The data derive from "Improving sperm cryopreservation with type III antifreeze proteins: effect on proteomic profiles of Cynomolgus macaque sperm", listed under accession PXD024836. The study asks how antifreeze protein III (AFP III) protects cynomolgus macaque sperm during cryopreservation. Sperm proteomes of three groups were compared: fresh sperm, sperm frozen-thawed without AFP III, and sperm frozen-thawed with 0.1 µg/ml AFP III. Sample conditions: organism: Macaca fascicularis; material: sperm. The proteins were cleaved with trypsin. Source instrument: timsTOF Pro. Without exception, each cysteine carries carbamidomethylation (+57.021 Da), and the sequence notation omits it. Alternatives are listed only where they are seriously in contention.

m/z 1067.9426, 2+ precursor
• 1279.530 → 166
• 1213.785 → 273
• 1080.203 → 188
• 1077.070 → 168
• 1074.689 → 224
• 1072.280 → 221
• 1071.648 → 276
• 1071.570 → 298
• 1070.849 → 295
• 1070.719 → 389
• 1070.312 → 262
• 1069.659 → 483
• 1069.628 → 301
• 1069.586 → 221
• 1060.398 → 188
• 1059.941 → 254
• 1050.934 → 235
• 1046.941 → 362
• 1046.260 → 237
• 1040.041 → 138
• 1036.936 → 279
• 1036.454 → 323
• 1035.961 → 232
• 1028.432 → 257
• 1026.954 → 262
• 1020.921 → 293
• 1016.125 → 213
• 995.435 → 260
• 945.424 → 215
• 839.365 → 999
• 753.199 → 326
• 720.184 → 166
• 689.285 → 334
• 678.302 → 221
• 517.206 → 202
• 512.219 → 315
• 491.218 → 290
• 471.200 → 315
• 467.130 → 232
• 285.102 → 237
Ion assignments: {"839.365": "y6", "285.102": "b2 +M(+15.99)H", "471.200": "b4 +SV", "1060.398": "b10", "1035.961": "prec-64^2+", "1036.454": "prec-64^2+ 13C"}
Top candidate: M(+15.99)HSVGICGSDVHYWEEGR
P(correct): 0.60
Measured neutral mass: 2133.871 Da